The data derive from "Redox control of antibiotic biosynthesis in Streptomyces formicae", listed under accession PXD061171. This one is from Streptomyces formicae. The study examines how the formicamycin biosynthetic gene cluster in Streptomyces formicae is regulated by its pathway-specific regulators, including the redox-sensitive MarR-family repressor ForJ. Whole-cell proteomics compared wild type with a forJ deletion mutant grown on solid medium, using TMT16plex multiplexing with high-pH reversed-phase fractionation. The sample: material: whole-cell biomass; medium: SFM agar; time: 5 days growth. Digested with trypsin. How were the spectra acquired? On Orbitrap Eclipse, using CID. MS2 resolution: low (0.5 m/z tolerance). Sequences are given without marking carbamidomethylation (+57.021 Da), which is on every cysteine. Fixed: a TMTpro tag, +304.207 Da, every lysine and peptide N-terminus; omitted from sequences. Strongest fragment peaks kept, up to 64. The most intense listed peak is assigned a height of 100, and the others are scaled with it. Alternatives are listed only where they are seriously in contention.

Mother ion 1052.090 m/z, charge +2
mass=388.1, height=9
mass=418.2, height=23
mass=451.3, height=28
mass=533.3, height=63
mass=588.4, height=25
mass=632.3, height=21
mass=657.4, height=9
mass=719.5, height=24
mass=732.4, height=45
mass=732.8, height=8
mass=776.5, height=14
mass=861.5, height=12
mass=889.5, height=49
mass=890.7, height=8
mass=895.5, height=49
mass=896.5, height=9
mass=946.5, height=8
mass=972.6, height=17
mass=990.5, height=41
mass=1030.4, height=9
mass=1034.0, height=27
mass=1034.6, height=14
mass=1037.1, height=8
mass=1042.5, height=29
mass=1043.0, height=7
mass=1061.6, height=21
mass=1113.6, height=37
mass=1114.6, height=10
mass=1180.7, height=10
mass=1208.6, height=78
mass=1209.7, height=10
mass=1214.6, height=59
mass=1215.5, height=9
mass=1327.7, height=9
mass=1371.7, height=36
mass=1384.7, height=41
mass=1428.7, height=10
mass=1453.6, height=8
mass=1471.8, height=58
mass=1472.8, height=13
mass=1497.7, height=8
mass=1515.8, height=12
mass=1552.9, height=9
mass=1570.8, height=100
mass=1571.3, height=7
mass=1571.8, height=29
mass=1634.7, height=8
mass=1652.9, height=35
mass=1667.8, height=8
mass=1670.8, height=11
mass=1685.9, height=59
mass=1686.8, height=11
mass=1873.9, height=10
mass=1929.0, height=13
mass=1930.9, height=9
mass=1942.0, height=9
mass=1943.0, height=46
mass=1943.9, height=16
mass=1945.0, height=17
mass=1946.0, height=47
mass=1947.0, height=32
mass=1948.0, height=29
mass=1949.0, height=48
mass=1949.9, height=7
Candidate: IDVSGLTAFYGSHK
ID confidence: very strong, 99%
PTMs: only the fixed ones | Monoisotopic mass: 2102.1657 Da | Matched intensity: 72% | Bonds covered: 13 of 13 | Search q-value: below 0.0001 | Protein: Phosphate transport ATP-binding protein PstB (KY5_3812, A0A291QAK4) | Organism: Streptomyces formicae
Annotated peaks:
m/z 418.2: b1+
m/z 451.3: y1+
m/z 533.3: b2+
m/z 588.4: y2+
m/z 632.3: b3+
m/z 657.4: y3-H2O+
m/z 719.5: b4+
m/z 732.4: y4+
m/z 776.5: b5+
m/z 861.5: a6+
m/z 889.5: b6+
m/z 890.7: b6+ 13C
m/z 895.5: y5+
m/z 896.5: y5+ 13C
m/z 972.6: b7-H2O+
m/z 990.5: b7+
m/z 1042.5: y6+
m/z 1043.0: p-H2O++
m/z 1061.6: b8+
m/z 1113.6: y7+
m/z 1114.6: y7+ 13C
m/z 1180.7: a9+
m/z 1208.6: b9+
m/z 1209.7: b9+ 13C
m/z 1214.6: y8+
m/z 1215.5: y8+ 13C
m/z 1327.7: y9+
m/z 1371.7: b10+
m/z 1384.7: y10+
m/z 1428.7: b11+
m/z 1471.8: y11+
m/z 1472.8: y11+ 13C
m/z 1497.7: b12-H2O+
m/z 1515.8: b12+
m/z 1552.9: y12-H2O+
m/z 1570.8: y12+
m/z 1652.9: b13+
m/z 1667.8: y13-H2O+
m/z 1685.9: y13+
m/z 1686.8: y13+ 13C